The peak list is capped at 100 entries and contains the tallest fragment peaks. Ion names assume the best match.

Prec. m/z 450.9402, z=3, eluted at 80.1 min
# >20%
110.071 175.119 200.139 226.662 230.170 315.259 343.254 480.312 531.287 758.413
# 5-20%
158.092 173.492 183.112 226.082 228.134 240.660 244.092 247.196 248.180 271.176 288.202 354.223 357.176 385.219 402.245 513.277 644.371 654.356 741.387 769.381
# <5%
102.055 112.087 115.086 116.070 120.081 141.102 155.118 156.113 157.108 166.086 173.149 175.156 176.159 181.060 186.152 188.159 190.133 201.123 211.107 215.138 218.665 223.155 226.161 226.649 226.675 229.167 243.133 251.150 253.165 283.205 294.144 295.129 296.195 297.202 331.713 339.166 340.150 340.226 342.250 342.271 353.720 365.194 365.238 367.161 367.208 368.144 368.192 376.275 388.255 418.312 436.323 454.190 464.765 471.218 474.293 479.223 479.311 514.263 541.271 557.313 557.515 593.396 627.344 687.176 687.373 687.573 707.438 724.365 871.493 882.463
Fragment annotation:
  102.055 imm(E)
  110.071 imm(H)
  112.087 imm(R-NH3)
  157.108 y1-H2O
  158.092 y1-NH3
  175.119 y1
  200.139 IN-CO internal
  215.138 IE-CO internal
  223.155 HI-CO internal
  226.082 EN-H2O internal
  228.134 IN internal
  230.170 cleaved tag
  240.660 b2 2+
  243.133 IE internal
  244.092 EN internal
  251.150 HI internal
  271.176 y2-NH3
  288.202 y2
  297.202 b3 2+
  315.259 a1
  339.166 NIE-H2O internal
  343.254 b1
  354.223 b4 2+
  357.176 NIE internal
  365.194 HIN internal
  385.219 y3-NH3
  402.245 y3
  471.218 NIEN internal
  480.312 b2
  513.277 y4-H2O
  514.263 y4-NH3
  531.287 y4
  593.396 b3
  627.344 y5-NH3
  644.371 y5
  707.438 b4
  741.387 y6-NH3
  758.413 y6
  871.493 y7
Assignment: [TMT6plex]-LHINIENLR
Posterior probability: 0.99
Mods: a TMT 6/10/11-plex tag on the N-terminus
Molecular formula: C57[13C]4H104N17[15N]O16
Precursor mass error: +0.4 ppm
Cleavages seen: 8 of 8
Order not shown by the fragments: none

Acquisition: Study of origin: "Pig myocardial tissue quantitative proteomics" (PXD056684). The sample under study is from Sus scrofa domesticus. The sample: strain: Large White; material: myocardial tissue. Protease: trypsin. Fragment spectra were generated by HCD and measured on Orbitrap Fusion.